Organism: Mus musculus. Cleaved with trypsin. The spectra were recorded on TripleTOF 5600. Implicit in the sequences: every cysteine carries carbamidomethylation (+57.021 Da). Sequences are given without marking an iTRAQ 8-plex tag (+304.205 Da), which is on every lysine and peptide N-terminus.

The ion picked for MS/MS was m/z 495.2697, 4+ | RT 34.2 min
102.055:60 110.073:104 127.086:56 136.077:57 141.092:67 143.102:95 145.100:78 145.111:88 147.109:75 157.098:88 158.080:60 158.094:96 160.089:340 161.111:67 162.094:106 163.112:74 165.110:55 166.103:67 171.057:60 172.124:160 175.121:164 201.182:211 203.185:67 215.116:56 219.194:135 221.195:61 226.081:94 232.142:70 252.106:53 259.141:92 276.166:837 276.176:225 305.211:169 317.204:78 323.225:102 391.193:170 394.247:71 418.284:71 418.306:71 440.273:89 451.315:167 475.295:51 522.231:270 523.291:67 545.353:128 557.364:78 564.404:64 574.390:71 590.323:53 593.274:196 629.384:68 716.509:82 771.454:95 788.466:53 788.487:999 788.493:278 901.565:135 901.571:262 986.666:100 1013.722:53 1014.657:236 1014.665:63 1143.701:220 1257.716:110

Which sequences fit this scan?
* IRVDILENQAMDTR	99%

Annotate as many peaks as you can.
{"imm(E)": 102.055, "y1-NH3": 158.094, "y1": 175.121, "y2-NH3": 259.141, "y2": 276.166, "intact tag": 305.211, "y3": 391.193, "y4": 522.231, "b2-NH3": 557.364, "b2": 574.390, "y5": 593.274, "b8²⁺": 629.384, "b4-NH3": 771.454, "b4": 788.493, "b5": 901.571, "a6": 986.666, "b6": 1014.665, "b7": 1143.701}

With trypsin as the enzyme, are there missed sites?
After R2; 1 in total.

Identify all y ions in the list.
y1, y2, y3, y4 and y5.

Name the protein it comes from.
Glutathione S-transferase Mu 2 (Gstm2, P15626), residues 95 to 108.